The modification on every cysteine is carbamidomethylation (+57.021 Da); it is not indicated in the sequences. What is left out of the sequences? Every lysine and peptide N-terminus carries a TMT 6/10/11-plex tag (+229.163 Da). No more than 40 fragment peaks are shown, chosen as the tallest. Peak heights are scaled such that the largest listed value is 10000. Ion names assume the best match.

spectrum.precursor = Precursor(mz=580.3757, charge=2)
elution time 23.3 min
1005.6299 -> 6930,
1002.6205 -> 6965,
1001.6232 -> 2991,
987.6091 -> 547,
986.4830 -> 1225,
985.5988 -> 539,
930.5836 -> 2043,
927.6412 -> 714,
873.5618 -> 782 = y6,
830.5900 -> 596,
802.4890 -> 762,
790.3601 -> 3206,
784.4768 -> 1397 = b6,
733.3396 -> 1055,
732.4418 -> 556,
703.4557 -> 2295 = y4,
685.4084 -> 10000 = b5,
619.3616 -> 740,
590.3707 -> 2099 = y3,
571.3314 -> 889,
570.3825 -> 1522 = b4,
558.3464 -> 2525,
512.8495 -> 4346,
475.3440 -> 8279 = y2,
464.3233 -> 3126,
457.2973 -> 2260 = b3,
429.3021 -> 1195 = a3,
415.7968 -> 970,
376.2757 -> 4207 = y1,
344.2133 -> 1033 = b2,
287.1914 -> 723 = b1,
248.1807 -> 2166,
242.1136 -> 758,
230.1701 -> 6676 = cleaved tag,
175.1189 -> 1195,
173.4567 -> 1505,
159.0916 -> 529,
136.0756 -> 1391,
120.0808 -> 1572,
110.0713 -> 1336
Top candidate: GGILDVK
Certainty: 0.99
Modifications: only the fixed ones
Molecular formula: C47[13C]8H96N10[15N]2O14
Share of listed intensity explained: 45%
Backbone bonds with an ion: 6 of 6
Protein: Dynein axonemal heavy chain 2 (DNAH2, Q9P225)
Protein positions: 443-449
Observed mass: 1158.737 Da

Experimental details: Sample origin: Homo sapiens. Sample details: material: sperm from semen; clinical group: normal. The protein sample was treated with trypsin for digestion. The instrument was Orbitrap Fusion, and the fragmentation method was HCD.